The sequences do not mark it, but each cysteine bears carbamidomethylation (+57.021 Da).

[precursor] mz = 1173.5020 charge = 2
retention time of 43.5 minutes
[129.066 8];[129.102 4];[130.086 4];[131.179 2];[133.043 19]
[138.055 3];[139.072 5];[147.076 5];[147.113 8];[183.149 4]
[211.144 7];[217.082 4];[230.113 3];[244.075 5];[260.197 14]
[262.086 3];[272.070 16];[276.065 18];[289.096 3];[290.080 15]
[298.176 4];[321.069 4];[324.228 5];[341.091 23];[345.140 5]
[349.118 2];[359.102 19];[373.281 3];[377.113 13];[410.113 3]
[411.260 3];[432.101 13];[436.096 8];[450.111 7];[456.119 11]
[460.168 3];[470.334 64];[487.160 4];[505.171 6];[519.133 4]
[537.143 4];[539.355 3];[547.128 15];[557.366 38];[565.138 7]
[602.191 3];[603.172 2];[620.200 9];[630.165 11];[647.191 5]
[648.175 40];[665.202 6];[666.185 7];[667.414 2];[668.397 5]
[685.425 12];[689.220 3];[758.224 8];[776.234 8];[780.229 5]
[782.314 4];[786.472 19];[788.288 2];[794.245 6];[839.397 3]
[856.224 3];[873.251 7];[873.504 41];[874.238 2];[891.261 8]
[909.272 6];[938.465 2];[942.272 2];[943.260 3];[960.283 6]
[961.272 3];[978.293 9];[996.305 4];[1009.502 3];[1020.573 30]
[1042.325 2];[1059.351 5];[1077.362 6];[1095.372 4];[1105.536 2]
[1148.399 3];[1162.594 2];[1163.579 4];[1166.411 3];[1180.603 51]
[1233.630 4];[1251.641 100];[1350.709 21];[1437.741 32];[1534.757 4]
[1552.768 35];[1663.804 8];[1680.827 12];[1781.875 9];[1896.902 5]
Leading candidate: ECCDTQDSVACFSTQSPLLK [99%]
Elemental formula: C95H152N26O37S3
Theoretical neutral mass: 2344.9974 Da
Mass error: -3.4 ppm
Protein: Vitamin D-binding protein (Gc, P21614)
Position in protein: 374-393
Precursor neutral mass: 2344.989 Da
Residues whose order the peaks leave open: E1-C2
Assigned peaks: 147.11 = y1 | 260.20 = y2 | 373.28 = y3 | 470.33 = y4 | 557.37 = y5 | 685.43 = y6 | 786.47 = y7 | 873.50 = y8 | 1020.57 = y9 | 1180.60 = y10 | 1251.64 = y11 | 1350.71 = y12 | 1437.74 = y13 | 1552.77 = y14 | 1680.83 = y15 | 1781.88 = y16 | 1896.90 = y17 | 290.08 = b2 | 450.11 = b3 | 565.14 = b4 | 666.19 = b5 | 794.25 = b6 | 909.27 = b7 | 996.31 = b8 | 1095.37 = b9 | 1166.41 = b10 | 129.10 = y1-18 | 130.09 = y1-17 | 539.36 = y5-18 | 667.41 = y6-18 | 668.40 = y6-17 | 1162.59 = y10-18 | 1163.58 = y10-17 | 1233.63 = y11-18 | 1534.76 = y14-18 | 1663.80 = y15-17 | 272.07 = b2-18 | 432.10 = b3-18 | 547.13 = b4-18 | 648.18 = b5-18 | 776.23 = b6-18 | 891.26 = b7-18 | 978.29 = b8-18 | 1077.36 = b9-18 | 1148.40 = b10-18 | 262.09 = a2 | 537.14 = a4 | 183.15 = internal PL-28 | 211.14 = internal PL | 217.08 = internal DT | 230.11 = internal TQ | 276.07 = internal CD | 298.18 = internal SPL | 321.07 = internal CC | 324.23 = internal PLL | 345.14 = internal DTQ | 359.10 = internal CDT-18 | 377.11 = internal CDT | 411.26 = internal SPLL | 436.10 = internal CCD | 460.17 = internal DTQD | 505.17 = internal CDTQ | 133.04 = Imm-C(cam)

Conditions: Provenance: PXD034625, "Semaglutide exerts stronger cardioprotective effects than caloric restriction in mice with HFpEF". Sample source (organism): Mus musculus. Sample conditions: material: blood plasma. The proteins underwent trypsin digestion. Fragmentation was carried out by HCD.